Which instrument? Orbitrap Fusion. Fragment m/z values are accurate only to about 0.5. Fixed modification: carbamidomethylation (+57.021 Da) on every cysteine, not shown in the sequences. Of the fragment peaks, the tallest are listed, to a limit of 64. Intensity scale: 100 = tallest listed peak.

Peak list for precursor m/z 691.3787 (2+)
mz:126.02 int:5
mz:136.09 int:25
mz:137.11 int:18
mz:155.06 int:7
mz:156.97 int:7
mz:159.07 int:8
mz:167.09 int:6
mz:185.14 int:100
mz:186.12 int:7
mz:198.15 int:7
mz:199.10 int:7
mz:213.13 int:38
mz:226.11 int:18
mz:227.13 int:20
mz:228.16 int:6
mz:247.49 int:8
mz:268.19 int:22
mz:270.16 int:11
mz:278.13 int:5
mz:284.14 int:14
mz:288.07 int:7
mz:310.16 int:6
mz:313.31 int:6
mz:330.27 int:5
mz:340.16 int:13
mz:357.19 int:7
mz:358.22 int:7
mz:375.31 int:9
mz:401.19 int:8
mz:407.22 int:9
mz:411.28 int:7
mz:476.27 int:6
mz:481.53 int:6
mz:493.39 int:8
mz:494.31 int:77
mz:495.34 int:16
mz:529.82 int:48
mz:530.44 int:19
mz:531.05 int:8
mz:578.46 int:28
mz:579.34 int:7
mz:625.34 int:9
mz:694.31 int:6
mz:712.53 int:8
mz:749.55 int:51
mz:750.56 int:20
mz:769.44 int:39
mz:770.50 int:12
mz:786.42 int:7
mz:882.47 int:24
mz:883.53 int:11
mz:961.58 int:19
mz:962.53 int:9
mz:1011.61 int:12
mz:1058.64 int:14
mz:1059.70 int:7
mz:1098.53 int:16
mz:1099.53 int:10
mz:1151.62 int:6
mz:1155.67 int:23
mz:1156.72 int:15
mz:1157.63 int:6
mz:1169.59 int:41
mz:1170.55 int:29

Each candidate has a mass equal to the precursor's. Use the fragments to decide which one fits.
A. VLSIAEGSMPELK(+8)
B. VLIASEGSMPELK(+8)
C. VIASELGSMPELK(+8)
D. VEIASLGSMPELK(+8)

VIASELGSMPELK(+8), labeled C. Matching the b and y ions to the spectrum gives 9 for A, 10 for B, 13 for C and 8 for D.

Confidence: 0.99
Assignments: a2 at 185.14 | y4 at 494.31 | y11 at 1169.59 | y7 at 769.44 | b2 at 213.13 | y11 isotope at 1170.55 | y8 at 882.47 | y2 at 268.19 | y4 isotope at 495.34 | y10 at 1098.53 | b3 at 284.14 | y9 at 1011.61 | y7 isotope at 770.50 | y8 isotope at 883.53 | y10 isotope at 1099.53 | y5 at 625.34 | y1 at 155.06 | y11-H2O at 1151.62 | y6-H2O at 694.31 | y4-H2O at 476.27